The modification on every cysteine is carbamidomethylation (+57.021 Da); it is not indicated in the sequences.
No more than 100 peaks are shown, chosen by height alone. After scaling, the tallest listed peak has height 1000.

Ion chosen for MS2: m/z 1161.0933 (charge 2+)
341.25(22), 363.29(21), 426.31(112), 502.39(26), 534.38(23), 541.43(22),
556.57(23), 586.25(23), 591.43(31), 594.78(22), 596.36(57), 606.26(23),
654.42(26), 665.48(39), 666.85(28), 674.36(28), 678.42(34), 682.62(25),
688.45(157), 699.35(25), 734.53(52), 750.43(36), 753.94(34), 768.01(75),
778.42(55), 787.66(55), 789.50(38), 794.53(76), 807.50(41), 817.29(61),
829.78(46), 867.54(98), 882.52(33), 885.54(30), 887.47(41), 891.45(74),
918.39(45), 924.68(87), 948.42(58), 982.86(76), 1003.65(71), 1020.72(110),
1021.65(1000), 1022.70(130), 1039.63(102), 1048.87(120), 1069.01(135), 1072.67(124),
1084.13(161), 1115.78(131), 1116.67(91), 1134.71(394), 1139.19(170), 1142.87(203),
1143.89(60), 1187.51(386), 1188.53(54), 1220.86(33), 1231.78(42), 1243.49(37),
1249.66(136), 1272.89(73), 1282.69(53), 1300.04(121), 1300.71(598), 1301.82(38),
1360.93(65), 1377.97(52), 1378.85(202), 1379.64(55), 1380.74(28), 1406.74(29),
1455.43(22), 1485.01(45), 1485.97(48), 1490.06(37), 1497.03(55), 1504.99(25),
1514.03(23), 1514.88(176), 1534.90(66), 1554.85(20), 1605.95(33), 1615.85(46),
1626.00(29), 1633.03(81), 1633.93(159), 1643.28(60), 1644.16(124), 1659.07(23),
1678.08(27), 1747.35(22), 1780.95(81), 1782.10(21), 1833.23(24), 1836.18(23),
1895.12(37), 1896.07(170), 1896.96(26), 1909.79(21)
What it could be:
1. IAFSCVEK[+8.0142]EDIPHVFDSIAK[+8.0142] (secure)
Mods: a heavy SILAC label on K8 and a heavy SILAC label on K20; Formula: C92[13C]12H161N21[15N]4O32S; Theoretical neutral mass: 2320.1744 Da; Precursor mass error: -1.0 ppm; Matched intensity: 60%; Bonds covered: 14 of 19; Neutral mass: 2320.172 Da
Assignments:
426.31 y4
541.43 y5
678.42 b6
688.45 y6
787.66 y7
789.50 b7-18
807.50 b7
924.68 y8
1003.65 y9-18
1021.65 y9
1022.70 y9 M+1
1039.63 b18-18(2+)
1048.87 b18(2+)
1069.01 y18(2+)
1072.67 b9
1084.13 b19(2+)
1134.71 y10
1187.51 b10
1188.53 b10 M+1
1231.78 y11-18
1249.66 y11
1282.69 b11-18
1300.71 b11
1301.82 b11 M+1
1378.85 y12
1514.88 y13
1534.90 b13
1615.85 b14-18
1626.00 y14-18
1633.93 b14
1780.95 b15
1782.10 b15 M+1
1896.07 b16
1896.96 b16 M+1

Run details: The sample material stems from Staphylococcus aureus subsp. aureus str. Newman. The sample: strain: Newman; material: cells; medium: chemically defined medium without methionine; treatment: methionine addition after methionine deprivation; dose: 10 mM methionine. Proteins were digested with trypsin. MS2 resolution: low (0.5 m/z tolerance).